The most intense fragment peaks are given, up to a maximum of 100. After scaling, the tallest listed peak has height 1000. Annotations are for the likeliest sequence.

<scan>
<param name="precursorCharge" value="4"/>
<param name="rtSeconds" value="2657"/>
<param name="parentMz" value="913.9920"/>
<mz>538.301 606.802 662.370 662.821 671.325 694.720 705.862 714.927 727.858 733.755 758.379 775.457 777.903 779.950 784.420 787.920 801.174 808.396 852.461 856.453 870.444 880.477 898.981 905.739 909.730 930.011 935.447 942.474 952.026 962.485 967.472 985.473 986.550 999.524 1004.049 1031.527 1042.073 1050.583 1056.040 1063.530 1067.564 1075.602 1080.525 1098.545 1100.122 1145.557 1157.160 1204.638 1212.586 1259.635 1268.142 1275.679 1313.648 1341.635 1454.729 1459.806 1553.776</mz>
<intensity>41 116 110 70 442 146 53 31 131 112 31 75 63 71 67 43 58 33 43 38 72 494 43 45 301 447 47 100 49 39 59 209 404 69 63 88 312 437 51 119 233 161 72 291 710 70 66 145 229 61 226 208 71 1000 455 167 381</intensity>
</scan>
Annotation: 538.30 = y10++; 606.80 = b10++; 662.37 = y6; 671.33 = b11++; 727.86 = b12++; 733.76 = y21+++; 775.46 = y7; 787.92 = y15++; 852.46 = y24+++; 870.44 = b7; 880.48 = y17++; 909.73 = precursor-NH3++++; 930.01 = y18++; 985.47 = b8; 986.55 = y19++; 1031.53 = b28+++; 1042.07 = y20-NH3++; 1050.58 = y20++; 1075.60 = y10; 1080.53 = b9-H2O; 1098.55 = b9; 1100.12 = y21++; 1204.64 = y11; 1212.59 = b10; 1275.68 = y12; 1341.64 = b11; 1454.73 = b12; 1459.81 = y14; 1553.78 = b13
Ranking: {"EVLQREDDLNEIVQLVGKDALAEGDKITLETAK": "99%"}
Modified residues: none
Elemental formula: C157H266N42O57
Theoretical neutral mass: 3651.9207 Da
Matched intensity: 79%
Bond coverage: 18 of 32
Order not fixed by the main ion series: E1-D7, G17-K18, A20-L21, G24-K26, L29-K33

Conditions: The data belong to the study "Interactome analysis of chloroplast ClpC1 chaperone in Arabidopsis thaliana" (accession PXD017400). Sample organism: Arabidopsis thaliana. Recorded for this sample: material: rosette leaf, StrepTactin affinity eluate. Digested with trypsin. Instrument of acquisition: Q Exactive.